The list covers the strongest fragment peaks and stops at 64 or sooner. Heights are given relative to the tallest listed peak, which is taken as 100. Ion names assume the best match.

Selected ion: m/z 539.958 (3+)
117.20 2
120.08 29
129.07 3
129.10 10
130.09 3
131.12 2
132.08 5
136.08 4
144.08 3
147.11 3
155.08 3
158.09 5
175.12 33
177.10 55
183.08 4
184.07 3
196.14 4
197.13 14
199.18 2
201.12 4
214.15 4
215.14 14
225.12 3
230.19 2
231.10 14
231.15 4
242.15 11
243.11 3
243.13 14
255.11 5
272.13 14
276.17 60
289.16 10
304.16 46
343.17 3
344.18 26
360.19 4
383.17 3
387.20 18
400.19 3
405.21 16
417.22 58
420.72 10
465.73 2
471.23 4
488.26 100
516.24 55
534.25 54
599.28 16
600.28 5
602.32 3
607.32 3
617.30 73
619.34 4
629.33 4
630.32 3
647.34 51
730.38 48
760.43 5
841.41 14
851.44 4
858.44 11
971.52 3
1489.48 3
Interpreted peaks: 175.12 [y1 +R] | 289.16 [y2 +N] | 360.19 [y3 +A] | 417.22 [y4 +G] | 488.26 [y5 +A] | 617.30 [y6 +E] | 730.38 [y7 +L] | 858.44 [y8 +Q] | 971.52 [y9 +L] | 607.32 [y11(2+) +EL] | 304.16 [b2 +[+57.0215]-FV] | 405.21 [b3 +T] | 534.25 [b4 +E] | 647.34 [b5 +L] | 760.43 [b6 +L] | 158.09 [y1-NH3] | 272.13 [y2-NH3] | 343.17 [y3-NH3] | 400.19 [y4-NH3] | 471.23 [y5-NH3] | 599.28 [y6-H2O] | 600.28 [y6-NH3] | 841.41 [y8-NH3] | 420.72 [y8-H2O(2+)] | 387.20 [b3-H2O] | 516.24 [b4-H2O] | 629.33 [b5-H2O] | 177.10 [a1] | 276.17 [a2] | 619.34 [a5] | 129.07 [int. AG] | 201.12 [int. VT] | 214.15 [int. LQ-CO] | 215.14 [int. EL-CO] | 225.12 [int. EL-H2O] | 231.10 [int. TE] | 242.15 [int. LQ] | 243.13 [int. EL] | 344.18 [int. TEL] | 120.08 [F immonium]
Match: [+57.0215]-FVTELLQLEAGANR
Confidence in the match: medium
Competing matches: -
Neutral mass: 1616.852 Da

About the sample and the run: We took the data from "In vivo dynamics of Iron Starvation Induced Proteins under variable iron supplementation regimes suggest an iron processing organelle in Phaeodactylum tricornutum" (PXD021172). The sample analysed here came from Phaeodactylum tricornutum. Sample details: material: cells. Protein cleavage by trypsin. Spectrometer: Q Exactive Plus.